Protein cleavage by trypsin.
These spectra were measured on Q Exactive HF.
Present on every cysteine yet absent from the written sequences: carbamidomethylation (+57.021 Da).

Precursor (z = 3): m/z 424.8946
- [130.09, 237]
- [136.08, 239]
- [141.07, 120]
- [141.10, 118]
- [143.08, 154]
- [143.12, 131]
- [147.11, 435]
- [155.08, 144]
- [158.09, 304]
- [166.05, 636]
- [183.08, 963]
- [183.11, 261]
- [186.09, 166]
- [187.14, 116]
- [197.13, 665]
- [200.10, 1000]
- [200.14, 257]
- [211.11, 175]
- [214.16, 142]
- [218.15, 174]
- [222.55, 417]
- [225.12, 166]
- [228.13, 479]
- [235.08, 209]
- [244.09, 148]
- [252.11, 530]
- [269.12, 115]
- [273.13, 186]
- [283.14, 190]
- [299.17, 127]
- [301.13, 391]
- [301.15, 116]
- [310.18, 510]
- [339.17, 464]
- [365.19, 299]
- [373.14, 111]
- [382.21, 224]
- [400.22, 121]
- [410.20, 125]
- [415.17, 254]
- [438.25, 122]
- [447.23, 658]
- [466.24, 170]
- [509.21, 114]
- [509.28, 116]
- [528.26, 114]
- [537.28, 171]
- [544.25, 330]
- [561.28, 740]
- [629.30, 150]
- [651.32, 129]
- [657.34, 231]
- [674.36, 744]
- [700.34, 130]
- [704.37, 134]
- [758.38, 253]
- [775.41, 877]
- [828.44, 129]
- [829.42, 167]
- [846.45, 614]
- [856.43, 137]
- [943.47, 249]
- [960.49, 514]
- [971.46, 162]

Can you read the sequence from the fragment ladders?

At charge 3+, a precursor m/z of 424.8946 gives a neutral mass of 1271.662 Da.

y ladder, starting at 19.018 for water plus a proton, read from the C-terminus:
y1 147.11: +128.09 = K
y2 310.18: +163.07 = Y
y3 447.23: +137.05 = H
y4 561.28: +114.05 = N
y5 674.36: +113.08 = L/I
y6 775.41: +101.05 = T
y7 846.45: +71.04 = A
y8 960.49: +114.04 = N
From the end of the y ladder to the whole peptide (MH+): 312.18 = residues left unassigned

Combined: {312.18}NATLNHYK. These steps give only the mass of each gap. Leu and Ile weigh the same, so both are written L.

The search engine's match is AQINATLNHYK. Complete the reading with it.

- AQI: calculated 312.180, observed 312.18
Total: 1271.662 Da calculated, 1271.662 Da from the precursor.

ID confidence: almost certain
Interpreted peaks: 147.11 y1 +K; 310.18 y2 +Y; 447.23 y3 +H; 561.28 y4 +N; 674.36 y5 +L; 775.41 y6 +T; 846.45 y7 +A; 960.49 y8 +N; 200.10 b2 +AQ; 130.09 y1-NH3; 544.25 y4-NH3; 657.34 y5-NH3; 758.38 y6-NH3; 828.44 y7-H2O; 829.42 y7-NH3; 943.47 y8-NH3; 183.08 b2-NH3; 410.20 b4-NH3; 158.09 int. NA-CO; 186.09 int. NA; 200.14 int. IN-CO; 228.13 int. IN; 252.11 int. NH; 273.13 int. HY-CO; 299.17 int. INA; 301.13 int. HY; 365.19 int. LNH; 400.22 int. INAT; 415.17 int. NHY; 466.24 int. TLNH; 528.26 int. LNHY; 136.08 immonium Y